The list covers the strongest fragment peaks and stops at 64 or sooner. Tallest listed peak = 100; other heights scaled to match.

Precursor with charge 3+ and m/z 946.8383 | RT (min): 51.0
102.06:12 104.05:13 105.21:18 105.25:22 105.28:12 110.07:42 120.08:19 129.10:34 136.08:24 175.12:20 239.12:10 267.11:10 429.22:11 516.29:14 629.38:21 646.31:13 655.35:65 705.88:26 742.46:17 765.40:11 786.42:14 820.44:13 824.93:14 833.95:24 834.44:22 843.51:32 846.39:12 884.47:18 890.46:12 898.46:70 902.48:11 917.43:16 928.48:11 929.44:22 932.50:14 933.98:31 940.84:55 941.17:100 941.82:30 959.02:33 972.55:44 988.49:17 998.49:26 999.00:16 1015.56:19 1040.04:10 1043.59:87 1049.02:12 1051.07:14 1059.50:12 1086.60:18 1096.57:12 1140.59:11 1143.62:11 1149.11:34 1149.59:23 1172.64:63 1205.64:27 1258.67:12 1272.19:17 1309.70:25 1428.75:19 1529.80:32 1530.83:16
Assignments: 102.06 [immonium E]; 110.07 [immonium H]; 120.08 [immonium F]; 175.12 [y1]; 239.12 [TH internal]; 267.11 [HE internal]; 429.22 [b5]; 516.29 [y4]; 629.38 [y5]; 655.35 [y11 2+]; 705.88 [y12 2+]; 742.46 [y6]; 765.40 [b15 2+]; 824.93 [b16-H2O 2+]; 833.95 [b16 2+]; 843.51 [y7]; 884.47 [b9-H2O]; 898.46 [b17 2+]; 902.48 [b9]; 933.98 [b18 2+]; 940.84 [precursor-H2O 3+]; 941.17 [precursor-NH3 3+]; 972.55 [y8]; 998.49 [b19 2+]; 1043.59 [y9]; 1049.02 [b20 2+]; 1096.57 [b21-H2O 2+]; 1140.59 [y20-NH3 2+]; 1149.11 [y20 2+]; 1172.64 [y10]; 1205.64 [y21 2+]; 1258.67 [b12]; 1309.70 [y11]; 1428.75 [b14]; 1529.80 [b15]
Proposed peptides:
- GNSGIIGFRELNGLTHEAETLLNNIR 99%
Matched intensity: 67% | Backbone bonds with an ion: 14 of 25 | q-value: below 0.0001 | From protein: Chemotaxis protein CheA (cheA-3, Q72AC5) | Position in protein: 290-315 | Taxon: Nitratidesulfovibrio vulgaris

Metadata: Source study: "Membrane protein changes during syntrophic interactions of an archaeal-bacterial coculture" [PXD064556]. The study's record names Nitratidesulfovibrio vulgaris str. Hildenborough and Methanococcus maripaludis S2. Recorded for this sample: material: whole cells; medium: CCMA medium, anaerobic, 37 °C; time: stationary phase. The proteins underwent trypsin digestion. The spectra come from Orbitrap Exploris 480, and fragmentation was by HCD.